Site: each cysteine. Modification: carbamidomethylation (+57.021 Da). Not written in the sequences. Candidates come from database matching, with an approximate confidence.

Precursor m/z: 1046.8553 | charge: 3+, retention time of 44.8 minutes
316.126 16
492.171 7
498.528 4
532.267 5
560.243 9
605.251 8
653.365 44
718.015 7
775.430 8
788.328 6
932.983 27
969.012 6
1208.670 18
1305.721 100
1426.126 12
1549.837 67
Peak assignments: no ion series assigned
Sequence: no reliable match

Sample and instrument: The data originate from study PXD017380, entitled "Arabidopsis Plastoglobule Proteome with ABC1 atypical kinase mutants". The sample material stems from Arabidopsis thaliana. Sample conditions: strain: Col-0; time: 2.5 weeks growth; medium: soil, 16 hour photoperiod. Proteolytic enzyme: trypsin. Instrument: Q Exactive.